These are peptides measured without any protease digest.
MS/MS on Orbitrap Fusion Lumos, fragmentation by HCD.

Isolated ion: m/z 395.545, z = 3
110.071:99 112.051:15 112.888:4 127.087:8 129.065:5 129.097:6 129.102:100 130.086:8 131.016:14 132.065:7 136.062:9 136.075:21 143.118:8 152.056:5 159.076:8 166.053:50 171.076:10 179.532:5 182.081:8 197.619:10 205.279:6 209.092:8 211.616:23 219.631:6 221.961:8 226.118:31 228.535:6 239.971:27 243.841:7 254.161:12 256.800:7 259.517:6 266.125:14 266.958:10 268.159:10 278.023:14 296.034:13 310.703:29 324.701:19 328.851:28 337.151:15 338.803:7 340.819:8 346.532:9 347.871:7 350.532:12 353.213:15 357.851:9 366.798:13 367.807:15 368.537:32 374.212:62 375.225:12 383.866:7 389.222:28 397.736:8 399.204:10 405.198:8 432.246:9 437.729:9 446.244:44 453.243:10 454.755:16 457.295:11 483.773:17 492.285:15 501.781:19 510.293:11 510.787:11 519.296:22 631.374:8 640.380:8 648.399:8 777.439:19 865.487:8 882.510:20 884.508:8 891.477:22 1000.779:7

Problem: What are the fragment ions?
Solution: y1 at 166.053 | b2 at 266.125 | b3(2+) at 211.616 | b4(2+) at 268.159 | b5 at 648.399 | b5(2+) at 324.701 | b6 at 777.439 | b6(2+) at 389.222 | b7 at 891.477 | b7(2+) at 446.244 | b8(2+) at 510.293 | b3-NH3 at 405.198 | b5-NH3 at 631.374 | b7-NH3(2+) at 437.729 | b8-NH3(2+) at 501.781 | p-CH4SO(3+) at 374.212 | Imm-H at 110.071

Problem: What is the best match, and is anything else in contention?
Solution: HQRLLENKM(ox)
How sure: confident, 99%

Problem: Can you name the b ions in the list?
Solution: b2, b3, b4, b5, b6, b7 and b8.

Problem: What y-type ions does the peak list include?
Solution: y1.

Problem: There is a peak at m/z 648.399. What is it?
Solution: m/z 648.399: b5, the first 5 residues (HQRLL), charge 1+.

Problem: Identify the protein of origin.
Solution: Large subunit GTPase 1 homolog (LSG1, Q9H089), residues 562 to 570.